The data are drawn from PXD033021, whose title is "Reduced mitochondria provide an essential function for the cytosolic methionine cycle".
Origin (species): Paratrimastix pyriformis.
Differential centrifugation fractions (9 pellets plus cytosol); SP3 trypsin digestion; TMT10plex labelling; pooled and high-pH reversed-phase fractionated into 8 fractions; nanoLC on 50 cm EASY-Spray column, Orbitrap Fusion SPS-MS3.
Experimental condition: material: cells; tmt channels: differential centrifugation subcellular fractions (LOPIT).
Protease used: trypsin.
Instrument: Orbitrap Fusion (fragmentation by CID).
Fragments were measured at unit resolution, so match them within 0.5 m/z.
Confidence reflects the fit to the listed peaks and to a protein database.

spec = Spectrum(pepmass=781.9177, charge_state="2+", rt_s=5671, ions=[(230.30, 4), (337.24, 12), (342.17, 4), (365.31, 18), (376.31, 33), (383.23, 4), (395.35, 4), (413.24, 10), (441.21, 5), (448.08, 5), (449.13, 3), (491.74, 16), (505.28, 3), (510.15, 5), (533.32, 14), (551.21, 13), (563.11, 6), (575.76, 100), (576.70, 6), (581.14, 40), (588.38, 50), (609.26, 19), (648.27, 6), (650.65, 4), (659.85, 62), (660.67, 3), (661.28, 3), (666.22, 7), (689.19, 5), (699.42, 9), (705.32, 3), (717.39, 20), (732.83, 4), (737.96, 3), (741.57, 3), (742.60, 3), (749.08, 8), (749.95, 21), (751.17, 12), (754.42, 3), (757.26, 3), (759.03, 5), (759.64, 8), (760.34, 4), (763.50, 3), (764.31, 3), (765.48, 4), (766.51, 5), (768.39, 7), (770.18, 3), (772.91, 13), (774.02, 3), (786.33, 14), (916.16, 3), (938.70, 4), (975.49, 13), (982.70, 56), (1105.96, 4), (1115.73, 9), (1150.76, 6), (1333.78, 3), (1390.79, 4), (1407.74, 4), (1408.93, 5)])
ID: (ac)-SDPAPAPVPTPDK(tmt) (near certain)
Theoretical neutral mass: 1561.8191 Da
Mass error: +1.1 ppm
From protein: glutamine--tRNA ligase (PAPYR_2615, A0ABQ8URK0)
Location: 2-14
Species: Paratrimastix pyriformis
Annotation:
mz,ion
342.17,b(3)
376.31,y(1)
395.35,b(4)-H2O
413.24,b(4)
491.74,y(7)^2
510.15,b(5)
575.76,y(9)^2
581.14,b(6)
588.38,y(3)
659.85,y(11)^2
717.39,y(12)^2
768.39,y(5)-H2O
772.91,parent-H2O^2
786.33,y(5)
975.49,b(10)
982.70,y(7)
1150.76,y(9)